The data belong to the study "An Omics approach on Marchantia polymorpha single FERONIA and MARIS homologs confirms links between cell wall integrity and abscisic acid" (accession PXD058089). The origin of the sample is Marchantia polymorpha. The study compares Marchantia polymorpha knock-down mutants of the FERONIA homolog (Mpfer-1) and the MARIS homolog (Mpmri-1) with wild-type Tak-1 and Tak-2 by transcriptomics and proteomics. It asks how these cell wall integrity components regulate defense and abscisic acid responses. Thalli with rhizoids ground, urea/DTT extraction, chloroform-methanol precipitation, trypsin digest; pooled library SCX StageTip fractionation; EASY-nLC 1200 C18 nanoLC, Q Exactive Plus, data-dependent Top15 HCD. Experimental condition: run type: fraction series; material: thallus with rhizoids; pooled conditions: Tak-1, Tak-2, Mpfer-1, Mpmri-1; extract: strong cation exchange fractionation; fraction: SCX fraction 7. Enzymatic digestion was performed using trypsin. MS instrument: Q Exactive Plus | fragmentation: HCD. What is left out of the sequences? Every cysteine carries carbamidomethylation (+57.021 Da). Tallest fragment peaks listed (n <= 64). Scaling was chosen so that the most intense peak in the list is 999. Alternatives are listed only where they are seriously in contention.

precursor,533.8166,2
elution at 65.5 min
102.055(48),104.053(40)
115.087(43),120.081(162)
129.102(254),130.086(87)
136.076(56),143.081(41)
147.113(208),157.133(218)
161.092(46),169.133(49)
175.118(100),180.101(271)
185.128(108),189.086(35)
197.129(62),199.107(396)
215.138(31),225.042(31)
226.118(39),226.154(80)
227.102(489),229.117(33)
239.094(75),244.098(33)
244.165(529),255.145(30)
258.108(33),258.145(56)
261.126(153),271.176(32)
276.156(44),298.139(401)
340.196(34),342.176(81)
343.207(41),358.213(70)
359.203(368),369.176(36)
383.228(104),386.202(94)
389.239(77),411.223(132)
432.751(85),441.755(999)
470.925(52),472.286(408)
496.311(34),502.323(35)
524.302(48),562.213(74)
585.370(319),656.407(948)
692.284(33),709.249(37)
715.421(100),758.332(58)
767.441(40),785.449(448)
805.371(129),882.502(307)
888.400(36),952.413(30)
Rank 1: LAPEAILPSR
Certainty: 99%
Elemental formula: C48H83N13O14
Mass error: +0.4 ppm
Intensity explained: 64%
Protein's organism: Marchantia polymorpha
Measured neutral mass: 1065.619 Da
Residues the ladder does not order: L1-A2, P8-S9
Fragment annotation: 102.055 [imm E], 157.133 [a2], 175.118 [y1], 185.128 [b2], 199.107 [PE-CO internal], 227.102 [PE internal], 298.139 [APE internal], 342.176 [y3-NH3], 359.203 [y3], 369.176 [APEA internal], 383.228 [a4], 411.223 [b4], 432.751 [y8-H2O++], 441.755 [y8++], 472.286 [y4], 524.302 [PEAIL internal], 585.370 [y5], 656.407 [y6], 767.441 [y7-H2O], 785.449 [y7], 882.502 [y8]